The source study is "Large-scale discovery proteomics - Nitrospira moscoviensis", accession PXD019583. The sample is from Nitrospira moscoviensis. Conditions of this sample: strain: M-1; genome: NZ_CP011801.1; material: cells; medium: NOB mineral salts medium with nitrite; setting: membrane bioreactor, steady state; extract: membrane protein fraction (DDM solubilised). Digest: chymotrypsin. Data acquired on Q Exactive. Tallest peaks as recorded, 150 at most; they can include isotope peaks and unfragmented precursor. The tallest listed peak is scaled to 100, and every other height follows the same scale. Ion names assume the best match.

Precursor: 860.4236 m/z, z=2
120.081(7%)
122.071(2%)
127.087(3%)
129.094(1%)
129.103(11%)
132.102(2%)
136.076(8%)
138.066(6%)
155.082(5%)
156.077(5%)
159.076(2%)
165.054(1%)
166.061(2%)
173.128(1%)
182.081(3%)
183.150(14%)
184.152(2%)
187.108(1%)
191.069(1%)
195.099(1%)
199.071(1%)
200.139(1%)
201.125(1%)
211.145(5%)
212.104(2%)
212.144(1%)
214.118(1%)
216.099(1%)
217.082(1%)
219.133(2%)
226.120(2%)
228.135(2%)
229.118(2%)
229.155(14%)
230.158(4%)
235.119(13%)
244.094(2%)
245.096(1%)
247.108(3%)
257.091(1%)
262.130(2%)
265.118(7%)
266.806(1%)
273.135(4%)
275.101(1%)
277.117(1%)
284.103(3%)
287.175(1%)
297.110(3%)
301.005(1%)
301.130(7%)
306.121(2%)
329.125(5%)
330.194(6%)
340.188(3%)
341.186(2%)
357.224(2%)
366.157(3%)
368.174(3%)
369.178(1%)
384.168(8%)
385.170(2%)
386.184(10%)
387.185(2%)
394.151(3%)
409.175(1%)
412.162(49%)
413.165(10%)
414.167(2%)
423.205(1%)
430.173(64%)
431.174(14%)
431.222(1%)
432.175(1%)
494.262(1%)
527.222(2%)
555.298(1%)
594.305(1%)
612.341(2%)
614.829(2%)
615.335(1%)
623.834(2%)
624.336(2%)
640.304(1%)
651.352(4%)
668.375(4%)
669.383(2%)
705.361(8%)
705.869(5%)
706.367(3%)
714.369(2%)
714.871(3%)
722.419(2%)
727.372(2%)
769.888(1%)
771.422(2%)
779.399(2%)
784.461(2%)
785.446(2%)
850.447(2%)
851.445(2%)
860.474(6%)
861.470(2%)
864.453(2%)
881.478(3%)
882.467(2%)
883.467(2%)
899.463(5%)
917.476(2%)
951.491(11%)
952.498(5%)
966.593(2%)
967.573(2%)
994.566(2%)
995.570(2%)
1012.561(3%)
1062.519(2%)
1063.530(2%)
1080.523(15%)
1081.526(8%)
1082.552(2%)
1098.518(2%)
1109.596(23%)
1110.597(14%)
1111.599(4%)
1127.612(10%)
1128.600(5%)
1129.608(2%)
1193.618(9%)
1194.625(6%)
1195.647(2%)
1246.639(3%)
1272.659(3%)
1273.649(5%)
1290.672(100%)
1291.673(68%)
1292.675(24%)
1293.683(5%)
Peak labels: y1 182.08, y2 297.11, y6 779.40, y7 850.45, y8 951.49, y9 1080.52, y10 1193.62, y11 1290.67, y12^2+ 714.37, b3 430.17, b4 527.22, b5 640.30, b13^2+ 769.89, y9-18 1062.52, y11-18 1272.66, y11-17 1273.65, y12-18^2+ 705.36, b2-18 275.10, b3-18 412.16, a2 265.12, internal-PI-28 183.15, internal-NL-28 200.14, internal-LD-28 201.13, internal-PI 211.15, internal-VN 214.12, internal-NL 228.14, internal-LD 229.12, internal-HP 235.12, internal-YH-28 273.14, internal-YH 301.13, internal-PIE 340.19, internal-PIETAR 668.38, Y immonium 136.08, internal-PI-28 iso1 184.15, b3-18 iso1 413.17, b3-18 iso2 414.17, b3 iso1 431.17, b3 iso2 432.18, internal-PIETAR iso1 669.38, y12-18^2+ iso1 705.87, y12-18^2+ iso2 706.37, y12^2+ iso1 714.87, y7 iso1 851.45, y8 iso1 952.50, y9 iso1 1081.53, y10 iso1 1194.63, y11 iso1 1291.67, y11 iso2 1292.68, y11 iso3 1293.68
Peptide call: EYHPIETARVNLDY [0.99]
Modified residues: none | Chemical formula: C77H114N20O25 | Mass error: +3.6 ppm | Explained intensity: 65% | Backbone bonds with an ion: 9 of 13 | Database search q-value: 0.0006 | Organism: Nitrospira moscoviensis | Observed mass: 1718.833 Da | Order not fixed by the main ion series: E1-Y2, R9-L12